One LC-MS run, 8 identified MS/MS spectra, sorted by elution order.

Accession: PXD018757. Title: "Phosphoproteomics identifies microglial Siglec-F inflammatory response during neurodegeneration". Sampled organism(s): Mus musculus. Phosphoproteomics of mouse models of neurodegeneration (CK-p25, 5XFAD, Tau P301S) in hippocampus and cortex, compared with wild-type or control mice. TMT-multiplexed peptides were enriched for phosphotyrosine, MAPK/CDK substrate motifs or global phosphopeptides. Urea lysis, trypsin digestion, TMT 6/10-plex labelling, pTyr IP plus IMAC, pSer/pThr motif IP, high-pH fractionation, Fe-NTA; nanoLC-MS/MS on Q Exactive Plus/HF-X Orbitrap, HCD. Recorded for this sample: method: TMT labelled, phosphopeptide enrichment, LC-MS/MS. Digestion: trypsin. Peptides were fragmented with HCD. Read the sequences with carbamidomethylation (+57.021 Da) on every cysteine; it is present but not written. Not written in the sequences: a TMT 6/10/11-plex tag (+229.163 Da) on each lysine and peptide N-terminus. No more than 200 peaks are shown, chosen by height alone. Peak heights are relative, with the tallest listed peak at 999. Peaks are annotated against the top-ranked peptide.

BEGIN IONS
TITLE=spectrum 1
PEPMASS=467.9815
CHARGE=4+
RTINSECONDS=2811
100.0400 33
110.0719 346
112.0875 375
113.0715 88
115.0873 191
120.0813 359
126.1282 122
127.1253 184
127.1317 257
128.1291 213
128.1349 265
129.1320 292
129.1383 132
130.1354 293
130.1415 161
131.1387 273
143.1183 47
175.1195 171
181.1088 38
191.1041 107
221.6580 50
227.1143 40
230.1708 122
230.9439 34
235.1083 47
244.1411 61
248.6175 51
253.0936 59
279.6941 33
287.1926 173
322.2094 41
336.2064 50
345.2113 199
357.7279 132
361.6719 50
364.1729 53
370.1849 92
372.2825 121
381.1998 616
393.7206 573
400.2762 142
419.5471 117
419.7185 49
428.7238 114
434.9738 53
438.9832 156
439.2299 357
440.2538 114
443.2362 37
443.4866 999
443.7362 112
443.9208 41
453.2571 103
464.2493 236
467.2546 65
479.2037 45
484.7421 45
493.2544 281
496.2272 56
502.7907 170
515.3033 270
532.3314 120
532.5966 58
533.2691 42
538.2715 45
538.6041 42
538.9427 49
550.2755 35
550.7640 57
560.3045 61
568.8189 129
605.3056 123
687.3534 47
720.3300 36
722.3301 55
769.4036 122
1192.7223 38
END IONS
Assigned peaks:
175.1195 y1
287.1926 b1
400.2762 b2
515.3033 b3
336.2064 b4++
393.7206 b5++
560.3045 b8++
464.2493 b10+++
244.1411 y2-H3PO4
381.1998 y3-H3PO4
191.1041 y3-H3PO4++
496.2272 y4-H3PO4
248.6175 y4-H3PO4++
370.1849 y6-H3PO4++
419.7185 y7-H3PO4++
493.2544 y8-H3PO4++
550.7640 y9-H3PO4++
769.4036 b5-NH3
687.3534 b10-NH3++
372.2825 a2
443.4866 parent-H3PO4++++
253.0936 int. DH
110.0719 immonium H
112.0875 immonium R-NH3
120.0813 immonium F
230.1708 tag ion
126.1282 reporter ion
127.1253 reporter ion
127.1317 reporter ion
128.1291 reporter ion
128.1349 reporter ion
129.1320 reporter ion
129.1383 reporter ion
130.1354 reporter ion
130.1415 reporter ion
131.1387 reporter ion
443.7362 parent-H3PO4++++ M+1
ID: GLDRDFVSRDHS(ph)R, very high
PTMs: phosphorylation on S12 | Monoisotopic mass: 1867.8893 Da | Cleavages seen: 8 of 12 | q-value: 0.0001 | Protein's organism: Mus musculus

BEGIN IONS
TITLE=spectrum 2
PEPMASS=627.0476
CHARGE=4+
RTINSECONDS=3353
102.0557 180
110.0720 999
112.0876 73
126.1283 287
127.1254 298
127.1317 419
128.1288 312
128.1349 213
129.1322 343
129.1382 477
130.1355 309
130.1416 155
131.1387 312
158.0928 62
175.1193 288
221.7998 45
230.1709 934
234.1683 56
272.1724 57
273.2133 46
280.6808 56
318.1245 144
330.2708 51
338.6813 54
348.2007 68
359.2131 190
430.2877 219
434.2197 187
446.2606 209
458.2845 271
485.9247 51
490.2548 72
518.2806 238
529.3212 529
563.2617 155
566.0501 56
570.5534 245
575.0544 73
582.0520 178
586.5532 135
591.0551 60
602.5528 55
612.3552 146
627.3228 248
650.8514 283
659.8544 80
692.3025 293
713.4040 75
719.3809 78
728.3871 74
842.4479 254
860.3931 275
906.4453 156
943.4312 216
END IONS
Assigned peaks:
175.1193 y1
434.2197 y3
563.2617 y4
692.3025 y5
359.2131 b1
458.2845 b2
529.3212 b3
906.4453 b6
158.0928 y1-NH3
318.1245 y2-NH3
860.3931 y7-H3PO4
612.3552 b4-CH4SO
713.4040 b5-CH4SO
842.4479 b6-CH4SO
430.2877 a2
602.5528 parent-H3PO4++++
102.0557 immonium E
110.0720 immonium H
112.0876 immonium R-NH3
230.1709 tag ion
126.1283 reporter ion
127.1254 reporter ion
127.1317 reporter ion
128.1288 reporter ion
128.1349 reporter ion
129.1322 reporter ion
129.1382 reporter ion
130.1355 reporter ion
130.1416 reporter ion
131.1387 reporter ion
ID: EVAM(ox)TEHKM(ox)S(ph)VEEVCR, very high
PTMs: oxidation on M4, oxidation on M9 and phosphorylation on S10 | Monoisotopic mass: 2504.1516 Da | Cleavages seen: 8 of 15 | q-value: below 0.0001 | Protein's organism: Mus musculus

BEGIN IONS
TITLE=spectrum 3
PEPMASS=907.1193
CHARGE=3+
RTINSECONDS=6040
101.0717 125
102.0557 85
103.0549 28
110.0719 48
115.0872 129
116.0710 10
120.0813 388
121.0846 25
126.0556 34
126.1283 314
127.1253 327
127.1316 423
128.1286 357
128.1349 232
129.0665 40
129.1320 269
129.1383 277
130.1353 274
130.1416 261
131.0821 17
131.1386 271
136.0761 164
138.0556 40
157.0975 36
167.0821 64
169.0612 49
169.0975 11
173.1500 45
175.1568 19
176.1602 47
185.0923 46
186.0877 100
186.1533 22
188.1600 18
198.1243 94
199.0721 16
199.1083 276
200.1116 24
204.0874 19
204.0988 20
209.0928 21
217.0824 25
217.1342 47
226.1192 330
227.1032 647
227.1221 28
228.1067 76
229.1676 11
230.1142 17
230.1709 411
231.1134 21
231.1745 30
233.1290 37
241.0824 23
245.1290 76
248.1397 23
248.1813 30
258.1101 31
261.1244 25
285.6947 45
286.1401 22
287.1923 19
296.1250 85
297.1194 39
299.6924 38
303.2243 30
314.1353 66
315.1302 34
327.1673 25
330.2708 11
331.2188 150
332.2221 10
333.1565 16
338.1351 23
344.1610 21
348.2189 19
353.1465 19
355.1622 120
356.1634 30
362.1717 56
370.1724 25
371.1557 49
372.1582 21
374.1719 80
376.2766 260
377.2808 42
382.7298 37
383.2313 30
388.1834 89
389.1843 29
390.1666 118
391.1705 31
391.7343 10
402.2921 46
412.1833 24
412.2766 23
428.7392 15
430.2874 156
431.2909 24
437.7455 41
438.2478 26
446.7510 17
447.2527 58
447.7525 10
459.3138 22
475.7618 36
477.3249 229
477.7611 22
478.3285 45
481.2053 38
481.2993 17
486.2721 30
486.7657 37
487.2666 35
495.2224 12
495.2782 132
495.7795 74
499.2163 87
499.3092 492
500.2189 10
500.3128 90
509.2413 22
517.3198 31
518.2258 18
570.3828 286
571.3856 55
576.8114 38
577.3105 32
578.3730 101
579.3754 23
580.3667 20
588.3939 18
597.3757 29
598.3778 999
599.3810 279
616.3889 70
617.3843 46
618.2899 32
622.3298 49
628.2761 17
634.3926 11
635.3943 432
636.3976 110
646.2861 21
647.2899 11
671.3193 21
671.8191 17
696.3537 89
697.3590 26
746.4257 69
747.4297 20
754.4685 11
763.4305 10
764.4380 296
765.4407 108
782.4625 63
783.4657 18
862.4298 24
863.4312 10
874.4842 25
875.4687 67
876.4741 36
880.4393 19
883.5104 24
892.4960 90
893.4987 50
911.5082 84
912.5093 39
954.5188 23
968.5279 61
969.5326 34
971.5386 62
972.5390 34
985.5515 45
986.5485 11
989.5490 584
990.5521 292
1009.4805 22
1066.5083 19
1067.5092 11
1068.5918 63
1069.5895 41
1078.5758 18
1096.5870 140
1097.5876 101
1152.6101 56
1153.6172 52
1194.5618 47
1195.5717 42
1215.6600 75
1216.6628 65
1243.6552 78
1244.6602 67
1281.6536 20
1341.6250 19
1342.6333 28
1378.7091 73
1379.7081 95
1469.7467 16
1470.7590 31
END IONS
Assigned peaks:
376.2766 y1
477.3249 y2
578.3730 y3
635.3943 y4
764.4380 y5
892.4960 y6
446.7510 y6++
989.5490 y7
495.2782 y7++
1152.6101 y8
576.8114 y8++
1281.6536 y9
1378.7091 y10
331.2188 b1
430.2874 b2
696.3537 b4
880.4393 b6
1009.4805 b7
1066.5083 b8
1194.5618 b9
1341.6250 b10
459.3138 y2-H2O
617.3843 y4-H2O
746.4257 y5-H2O
874.4842 y6-H2O
875.4687 y6-NH3
437.7455 y6-H2O++
971.5386 y7-H2O
486.2721 y7-H2O++
486.7657 y7-NH3++
412.2766 b2-H2O
499.3092 b3-H3PO4
598.3778 b4-H3PO4
782.4625 b6-H3PO4
862.4298 b6-H2O
911.5082 b7-H3PO4
968.5279 b8-H3PO4
1096.5870 b9-H3PO4
1243.6552 b10-H3PO4
1469.7467 b12-H3PO4
303.2243 a1
402.2921 a2
157.0975 int. PS-CO
167.0821 int. PS-H2O
185.0923 int. PS
186.0877 int. GQ
198.1243 int. PQ-CO
199.0721 int. SE-H2O
199.1083 int. PE-CO
209.0928 int. PE-H2O
217.0824 int. SE
217.1342 int. FP-CO
226.1192 int. PQ
227.1032 int. PE
230.1142 int. QE-CO
233.1290 int. YP-CO
245.1290 int. FP
258.1101 int. QE
261.1244 int. YP
296.1250 int. PSE-H2O
297.1194 int. EGQ-H2O
314.1353 int. PSE
315.1302 int. EGQ
333.1565 int. GQF
355.1622 int. PQE
356.1634 int. FPE-H2O
371.1557 int. PSEG
372.1582 int. PEY-H2O
374.1719 int. FPE
389.1843 int. YPQ
390.1666 int. PEY
412.1833 int. PQEG
499.2163 int. PSEGQ
518.2258 int. EYPQ
646.2861 int. PSEGQF
101.0717 immonium Q
102.0557 immonium E
120.0813 immonium F
136.0761 immonium Y
230.1709 tag ion
126.1283 reporter ion
127.1253 reporter ion
127.1316 reporter ion
128.1286 reporter ion
128.1349 reporter ion
129.1320 reporter ion
129.1383 reporter ion
130.1353 reporter ion
130.1416 reporter ion
131.1386 reporter ion
121.0846 immonium F M+1
200.1116 int. PE-CO M+1
227.1221 int. PQ M+1
228.1067 int. PE M+1
231.1745 tag ion M+1
332.2221 b1 M+1
377.2808 y1 M+1
391.1705 int. PEY M+1
431.2909 b2 M+1
438.2478 y6-H2O++ M+1
478.3285 y2 M+1
487.2666 y7-NH3++ M+1
495.7795 y7++ M+1
500.2189 int. PSEGQ M+1
500.3128 b3-H3PO4 M+1
577.3105 y8++ M+1
579.3754 y3 M+1
599.3810 b4-H3PO4 M+1
636.3976 y4 M+1
647.2899 int. PSEGQF M+1
697.3590 b4 M+1
747.4297 y5-H2O M+1
765.4407 y5 M+1
783.4657 b6-H3PO4 M+1
863.4312 b6-H2O M+1
876.4741 y6-NH3 M+1
893.4987 y6 M+1
912.5093 b7-H3PO4 M+1
969.5326 b8-H3PO4 M+1
972.5390 y7-H2O M+1
990.5521 y7 M+1
1067.5092 b8 M+1
1097.5876 b9-H3PO4 M+1
1153.6172 y8 M+1
1195.5717 b9 M+1
1244.6602 b10-H3PO4 M+1
1342.6333 b10 M+1
1379.7081 y10 M+1
ID: TVS(ph)VPSEGQFPEYPQEGTTK, high; or TVSVPS(ph)EGQFPEYPQEGTTK, very low
Positional isomers that this scan does not fully resolve.
PTMs: phosphorylation on S3 | Monoisotopic mass: 2718.3195 Da | Cleavages seen: 17 of 19 | Protein's organism: Mus musculus

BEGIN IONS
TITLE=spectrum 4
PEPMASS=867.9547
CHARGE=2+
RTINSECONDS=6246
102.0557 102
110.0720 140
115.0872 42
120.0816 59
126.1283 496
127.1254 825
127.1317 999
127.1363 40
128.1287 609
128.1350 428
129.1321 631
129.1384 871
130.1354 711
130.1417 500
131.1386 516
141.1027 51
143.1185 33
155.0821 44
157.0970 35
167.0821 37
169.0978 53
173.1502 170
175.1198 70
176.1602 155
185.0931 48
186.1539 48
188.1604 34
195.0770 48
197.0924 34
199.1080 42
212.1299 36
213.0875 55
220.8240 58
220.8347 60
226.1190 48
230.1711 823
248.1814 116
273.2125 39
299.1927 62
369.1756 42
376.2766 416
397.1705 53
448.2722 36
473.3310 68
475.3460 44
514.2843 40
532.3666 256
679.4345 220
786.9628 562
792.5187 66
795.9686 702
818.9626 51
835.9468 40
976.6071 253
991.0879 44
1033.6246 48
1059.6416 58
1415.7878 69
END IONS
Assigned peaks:
376.2766 y1
475.3460 y2
532.3666 y3
679.4345 y4
792.5187 y5
976.6071 y7
397.1705 b1
1059.6416 y8-CH4SO
514.2843 b4-H3PO4
369.1756 a1
818.9626 parent-H3PO4++
835.9468 parent-CH4SO++
120.0816 immonium F
230.1711 tag ion
126.1283 reporter ion
127.1254 reporter ion
127.1317 reporter ion
127.1363 reporter ion
128.1287 reporter ion
128.1350 reporter ion
129.1321 reporter ion
129.1384 reporter ion
130.1354 reporter ion
130.1417 reporter ion
131.1386 reporter ion
ID: S(ph)GGTM(ox)PSIFGVK, high
PTMs: phosphorylation on S1 and oxidation on M5 | Monoisotopic mass: 1733.8829 Da | Cleavages seen: 7 of 11 | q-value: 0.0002 | Protein's organism: Mus musculus

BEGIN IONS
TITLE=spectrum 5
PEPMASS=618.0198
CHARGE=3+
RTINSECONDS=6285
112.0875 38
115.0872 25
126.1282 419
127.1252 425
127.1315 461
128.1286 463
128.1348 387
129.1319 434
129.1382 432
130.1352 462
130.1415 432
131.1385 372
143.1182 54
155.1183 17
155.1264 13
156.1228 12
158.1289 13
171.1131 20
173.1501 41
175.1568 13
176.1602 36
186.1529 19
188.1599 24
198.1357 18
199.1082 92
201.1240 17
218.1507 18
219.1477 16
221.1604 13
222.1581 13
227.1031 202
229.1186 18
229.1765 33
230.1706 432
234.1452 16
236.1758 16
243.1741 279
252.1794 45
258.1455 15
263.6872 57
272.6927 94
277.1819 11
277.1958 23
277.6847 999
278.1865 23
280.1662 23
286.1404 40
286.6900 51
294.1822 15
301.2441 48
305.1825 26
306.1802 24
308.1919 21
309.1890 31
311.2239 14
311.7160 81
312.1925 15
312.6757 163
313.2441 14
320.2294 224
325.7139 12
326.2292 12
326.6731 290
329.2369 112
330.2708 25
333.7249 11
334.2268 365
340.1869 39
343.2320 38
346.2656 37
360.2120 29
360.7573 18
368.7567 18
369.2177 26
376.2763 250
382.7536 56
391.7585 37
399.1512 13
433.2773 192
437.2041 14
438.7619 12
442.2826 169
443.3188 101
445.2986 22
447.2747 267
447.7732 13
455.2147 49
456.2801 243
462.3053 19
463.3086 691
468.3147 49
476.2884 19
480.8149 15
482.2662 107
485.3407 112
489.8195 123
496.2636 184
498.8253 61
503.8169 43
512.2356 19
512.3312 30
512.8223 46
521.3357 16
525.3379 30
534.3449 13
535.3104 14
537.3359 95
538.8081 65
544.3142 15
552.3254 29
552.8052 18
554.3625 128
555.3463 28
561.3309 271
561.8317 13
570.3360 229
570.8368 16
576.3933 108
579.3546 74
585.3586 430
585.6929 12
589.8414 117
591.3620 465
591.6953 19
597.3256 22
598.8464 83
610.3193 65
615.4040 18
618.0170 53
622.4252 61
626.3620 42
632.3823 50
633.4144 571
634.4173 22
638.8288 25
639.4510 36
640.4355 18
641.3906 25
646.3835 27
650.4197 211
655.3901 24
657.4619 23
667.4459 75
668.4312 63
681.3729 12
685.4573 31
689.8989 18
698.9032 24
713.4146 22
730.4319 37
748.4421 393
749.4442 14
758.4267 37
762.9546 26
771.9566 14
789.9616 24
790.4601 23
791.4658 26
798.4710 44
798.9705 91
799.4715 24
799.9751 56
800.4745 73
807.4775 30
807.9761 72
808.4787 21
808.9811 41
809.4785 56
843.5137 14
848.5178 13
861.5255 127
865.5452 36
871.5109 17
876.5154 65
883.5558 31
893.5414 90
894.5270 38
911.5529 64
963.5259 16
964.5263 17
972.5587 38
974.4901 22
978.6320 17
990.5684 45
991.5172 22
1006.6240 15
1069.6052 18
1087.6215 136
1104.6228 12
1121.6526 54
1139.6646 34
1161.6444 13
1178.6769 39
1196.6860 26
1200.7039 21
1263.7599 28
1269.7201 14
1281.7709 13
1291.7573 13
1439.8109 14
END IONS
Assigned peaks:
376.2763 y1
463.3086 y2
576.3933 y3
633.4144 y4
748.4421 y5
861.5255 y6
990.5684 y7
1087.6215 y8
544.3142 y8++
1200.7039 y9
329.2369 b1
485.3407 b2
243.1741 b2++
326.6731 b3++
991.5172 b6
496.2636 b6++
552.8052 b7++
610.3193 b8++
638.8288 b9++
445.2986 y2-H2O
615.4040 y4-H2O
730.4319 y5-H2O
843.5137 y6-H2O
972.5587 y7-H2O
1069.6052 y8-H2O
535.3104 y8-H2O++
1269.7201 y10-H3PO4
713.4146 y11-H3PO4++
468.3147 b2-NH3
554.3625 b3-H3PO4
277.6847 b3-H3PO4++
667.4459 b4-H3PO4
334.2268 b4-H3PO4++
382.7536 b5-H3PO4++
893.5414 b6-H3PO4
974.4901 b6-NH3
447.2747 b6-H3PO4++
1006.6240 b7-H3PO4
503.8169 b7-H3PO4++
1121.6526 b8-H3PO4
561.3309 b8-H3PO4++
1178.6769 b9-H3PO4
589.8414 b9-H3PO4++
1291.7573 b10-H3PO4
646.3835 b10-H3PO4++
689.8989 b11-H3PO4++
301.2441 a1
963.5259 a6
585.3586 parent-H3PO4+++
618.0170 parent+++
143.1182 int. GL-CO
171.1131 int. GL
199.1082 int. PE-CO
201.1240 int. LS
227.1031 int. PE
229.1186 int. ID
258.1455 int. GLS
286.1404 int. IDG
340.1869 int. LPE
455.2147 int. PEID
512.2356 int. PEIDG
112.0875 immonium R-NH3
230.1706 tag ion
126.1282 reporter ion
127.1252 reporter ion
127.1315 reporter ion
128.1286 reporter ion
128.1348 reporter ion
129.1319 reporter ion
129.1382 reporter ion
130.1352 reporter ion
130.1415 reporter ion
131.1385 reporter ion
278.1865 b3-H3PO4++ M+1
447.7732 b6-H3PO4++ M+1
561.8317 b8-H3PO4++ M+1
585.6929 parent-H3PO4+++ M+1
634.4173 y4 M+1
749.4442 y5 M+1
964.5263 a6 M+1
ID: VRS(ph)LPEIDGLSK, very high
PTMs: phosphorylation on S3 | Monoisotopic mass: 1851.0273 Da | Cleavages seen: 11 of 11

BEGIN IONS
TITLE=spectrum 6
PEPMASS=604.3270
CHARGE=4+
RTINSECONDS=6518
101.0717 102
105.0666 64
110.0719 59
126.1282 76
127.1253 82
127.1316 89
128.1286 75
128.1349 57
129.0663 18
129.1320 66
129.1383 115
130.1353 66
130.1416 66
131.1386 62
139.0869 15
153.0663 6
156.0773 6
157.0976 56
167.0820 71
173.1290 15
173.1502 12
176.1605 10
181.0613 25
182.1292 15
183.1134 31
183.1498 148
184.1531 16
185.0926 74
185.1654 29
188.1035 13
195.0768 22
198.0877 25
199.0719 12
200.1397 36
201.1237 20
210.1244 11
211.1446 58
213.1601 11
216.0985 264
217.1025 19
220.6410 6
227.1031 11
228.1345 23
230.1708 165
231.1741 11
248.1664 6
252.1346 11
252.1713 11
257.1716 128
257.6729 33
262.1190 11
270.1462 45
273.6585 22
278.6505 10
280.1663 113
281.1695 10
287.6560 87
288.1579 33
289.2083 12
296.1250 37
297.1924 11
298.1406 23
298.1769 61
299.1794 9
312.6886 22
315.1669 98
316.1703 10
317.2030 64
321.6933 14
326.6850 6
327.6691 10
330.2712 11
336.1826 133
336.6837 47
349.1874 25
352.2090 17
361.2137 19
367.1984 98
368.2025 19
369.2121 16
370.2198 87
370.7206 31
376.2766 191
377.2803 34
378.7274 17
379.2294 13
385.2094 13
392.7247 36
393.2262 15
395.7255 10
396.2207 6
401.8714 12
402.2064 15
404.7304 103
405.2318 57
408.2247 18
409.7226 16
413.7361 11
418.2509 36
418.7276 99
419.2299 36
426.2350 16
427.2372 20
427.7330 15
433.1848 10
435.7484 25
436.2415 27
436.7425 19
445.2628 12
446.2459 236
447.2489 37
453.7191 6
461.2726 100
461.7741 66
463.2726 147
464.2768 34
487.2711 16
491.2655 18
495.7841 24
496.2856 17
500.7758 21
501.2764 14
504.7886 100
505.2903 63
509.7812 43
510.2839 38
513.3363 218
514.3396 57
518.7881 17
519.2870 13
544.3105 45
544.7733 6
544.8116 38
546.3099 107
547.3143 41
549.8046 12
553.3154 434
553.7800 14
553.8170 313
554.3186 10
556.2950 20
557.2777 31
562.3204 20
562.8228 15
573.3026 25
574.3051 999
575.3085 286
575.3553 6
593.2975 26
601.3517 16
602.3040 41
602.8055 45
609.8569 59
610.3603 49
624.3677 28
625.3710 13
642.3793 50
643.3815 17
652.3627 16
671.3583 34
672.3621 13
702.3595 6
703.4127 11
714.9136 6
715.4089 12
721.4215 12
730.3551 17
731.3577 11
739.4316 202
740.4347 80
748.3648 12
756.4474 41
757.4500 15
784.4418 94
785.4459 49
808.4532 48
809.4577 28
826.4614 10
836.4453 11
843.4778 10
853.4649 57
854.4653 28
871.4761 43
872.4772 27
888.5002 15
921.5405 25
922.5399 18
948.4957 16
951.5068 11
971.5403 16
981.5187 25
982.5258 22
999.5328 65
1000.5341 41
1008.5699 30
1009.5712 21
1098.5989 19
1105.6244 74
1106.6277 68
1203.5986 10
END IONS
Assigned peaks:
376.2766 y1
513.3363 y2
257.1716 y2++
642.3793 y3
321.6933 y3++
739.4316 y4
370.2198 y4++
453.7191 y5++
553.7800 y7++
1203.5986 y8
602.3040 y8++
401.8714 y8+++
317.2030 b1
446.2459 b2
574.3051 b3
671.3583 b4
784.4418 b5
871.4761 b6
999.5328 b7
1098.5989 b8
624.3677 y3-H2O
312.6886 y3-H2O++
721.4215 y4-H2O
361.2137 y4-H2O++
808.4532 y5-H3PO4
404.7304 y5-H3PO4++
921.5405 y6-H3PO4
461.2726 y6-H3PO4++
1008.5699 y7-H3PO4
504.7886 y7-H3PO4++
544.7733 y7-H2O++
1105.6244 y8-H3PO4
553.3154 y8-H3PO4++
593.2975 y8-H2O++
609.8569 y9-H3PO4++
556.2950 b3-H2O
557.2777 b3-NH3
853.4649 b6-H2O
981.5187 b7-H2O
289.2083 a1
418.2509 a2
546.3099 a3
756.4474 a5
843.4778 a6
971.5403 a7
157.0976 int. PS-CO
167.0820 int. PS-H2O
173.1290 int. LS-CO
183.1134 int. LS-H2O
183.1498 int. PL-CO
185.0926 int. PS
185.1654 int. VL-CO
188.1035 int. SQ-CO
198.0877 int. SQ-H2O
200.1397 int. QV-CO
201.1237 int. LS
211.1446 int. PL
213.1601 int. VL
216.0985 int. SQ
227.1031 int. PE
228.1345 int. QV
280.1663 int. PLS-H2O
298.1769 int. PLS
315.1669 int. SQV
426.2350 int. QPLS
101.0717 immonium Q
110.0719 immonium H
230.1708 tag ion
126.1282 reporter ion
127.1253 reporter ion
127.1316 reporter ion
128.1286 reporter ion
128.1349 reporter ion
129.1320 reporter ion
129.1383 reporter ion
130.1353 reporter ion
130.1416 reporter ion
131.1386 reporter ion
184.1531 int. PL-CO M+1
217.1025 int. SQ M+1
231.1741 tag ion M+1
257.6729 y2++ M+1
281.1695 int. PLS-H2O M+1
299.1794 int. PLS M+1
316.1703 int. SQV M+1
370.7206 y4++ M+1
377.2803 y1 M+1
402.2064 y8+++ M+1
405.2318 y5-H3PO4++ M+1
447.2489 b2 M+1
461.7741 y6-H3PO4++ M+1
505.2903 y7-H3PO4++ M+1
514.3396 y2 M+1
547.3143 a3 M+1
553.8170 y8-H3PO4++ M+1
554.3186 y8-H3PO4++ M+2
575.3085 b3 M+1
602.8055 y8++ M+1
610.3603 y9-H3PO4++ M+1
625.3710 y3-H2O M+1
643.3815 y3 M+1
672.3621 b4 M+1
740.4347 y4 M+1
757.4500 a5 M+1
785.4459 b5 M+1
809.4577 y5-H3PO4 M+1
854.4653 b6-H2O M+1
872.4772 b6 M+1
922.5399 y6-H3PO4 M+1
982.5258 b7-H2O M+1
1000.5341 b7 M+1
1009.5712 y7-H3PO4 M+1
1106.6277 y8-H3PO4 M+1
ID: SEQPLSQVLPSLS(ph)PEHK, very high
PTMs: phosphorylation on S13 | Monoisotopic mass: 2413.2660 Da | Cleavages seen: 15 of 16 | Protein's organism: Mus musculus

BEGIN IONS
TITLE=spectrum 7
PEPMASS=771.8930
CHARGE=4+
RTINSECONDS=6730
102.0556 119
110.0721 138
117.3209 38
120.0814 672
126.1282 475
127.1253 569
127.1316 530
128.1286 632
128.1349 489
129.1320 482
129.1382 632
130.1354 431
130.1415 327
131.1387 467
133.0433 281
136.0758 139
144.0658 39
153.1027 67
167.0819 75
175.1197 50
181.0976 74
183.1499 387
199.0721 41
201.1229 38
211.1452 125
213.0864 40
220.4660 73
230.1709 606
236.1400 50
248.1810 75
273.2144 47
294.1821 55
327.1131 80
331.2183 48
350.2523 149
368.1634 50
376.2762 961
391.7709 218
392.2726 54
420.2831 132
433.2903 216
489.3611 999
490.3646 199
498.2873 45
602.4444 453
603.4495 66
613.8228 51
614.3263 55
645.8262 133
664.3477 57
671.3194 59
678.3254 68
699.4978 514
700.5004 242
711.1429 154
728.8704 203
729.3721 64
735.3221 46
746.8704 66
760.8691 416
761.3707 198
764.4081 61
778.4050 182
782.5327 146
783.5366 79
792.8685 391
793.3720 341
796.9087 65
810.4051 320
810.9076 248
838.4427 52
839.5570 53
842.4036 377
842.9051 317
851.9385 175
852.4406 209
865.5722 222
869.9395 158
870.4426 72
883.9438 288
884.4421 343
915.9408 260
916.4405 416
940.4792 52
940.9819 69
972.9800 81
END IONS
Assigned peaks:
376.2762 y1
489.3611 y2
602.4444 y3
699.4978 y4
350.2523 y4++
735.3221 b4
792.8685 b9++
842.4036 b10++
915.9408 b11++
782.5327 y5-H3PO4
391.7709 y5-H3PO4++
671.3194 b4-CH4SO
331.2183 a1
183.1499 int. PL-CO
211.1452 int. PL
102.0556 immonium E
120.0814 immonium F
133.0433 immonium C(cam)
230.1709 tag ion
126.1282 reporter ion
127.1253 reporter ion
127.1316 reporter ion
128.1286 reporter ion
128.1349 reporter ion
129.1320 reporter ion
129.1382 reporter ion
130.1354 reporter ion
130.1415 reporter ion
131.1387 reporter ion
392.2726 y5-H3PO4++ M+1
490.3646 y2 M+1
603.4495 y3 M+1
700.5004 y4 M+1
783.5366 y5-H3PO4 M+1
793.3720 b9++ M+1
842.9051 b10++ M+1
916.4405 b11++ M+1
ID: EM(ox)NDM(ox)KDTEVFICTT(ph)PLLK, very high
PTMs: oxidation on M2, oxidation on M5 and phosphorylation on T15 | Monoisotopic mass: 3083.5239 Da | Cleavages seen: 8 of 18 | Protein's organism: Mus musculus

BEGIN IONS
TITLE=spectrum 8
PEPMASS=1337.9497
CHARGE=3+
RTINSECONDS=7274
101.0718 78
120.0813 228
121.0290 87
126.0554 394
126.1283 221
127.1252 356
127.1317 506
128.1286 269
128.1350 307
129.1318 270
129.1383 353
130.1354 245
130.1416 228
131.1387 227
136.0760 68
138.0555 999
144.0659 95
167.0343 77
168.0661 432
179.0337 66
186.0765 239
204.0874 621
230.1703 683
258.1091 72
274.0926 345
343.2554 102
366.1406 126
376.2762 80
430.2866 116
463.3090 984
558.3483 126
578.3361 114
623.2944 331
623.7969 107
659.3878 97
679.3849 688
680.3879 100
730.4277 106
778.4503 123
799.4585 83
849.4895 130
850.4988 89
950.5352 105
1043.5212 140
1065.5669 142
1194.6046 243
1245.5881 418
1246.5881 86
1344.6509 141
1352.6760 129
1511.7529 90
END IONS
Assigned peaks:
376.2762 y1
463.3090 y2
578.3361 y3
679.3849 y4
778.4503 y5
849.4895 y6
950.5352 y7
1065.5669 y8
1194.6046 y9
1352.6760 y11
343.2554 b1
430.2866 b2
558.3483 b3
659.3878 b4
730.4277 b5
799.4585 b6-H3PO4
1043.5212 b8-H3PO4
1245.5881 b10-H3PO4
1344.6509 b11-H3PO4
258.1091 int. GEA
101.0718 immonium Q
120.0813 immonium F
230.1703 tag ion
126.1283 reporter ion
127.1252 reporter ion
127.1317 reporter ion
128.1286 reporter ion
128.1350 reporter ion
129.1318 reporter ion
129.1383 reporter ion
130.1354 reporter ion
130.1416 reporter ion
131.1387 reporter ion
680.3879 y4 M+1
850.4988 y6 M+1
1246.5881 b10-H3PO4 M+1
ID: LSQTAS(ph)EDSDVFGEADAIQNNGTSAEDTAVTDSK, high
PTMs: phosphorylation on S6 | Monoisotopic mass: 4010.8159 Da | Cleavages seen: 15 of 33 | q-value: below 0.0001 | Protein's organism: Mus musculus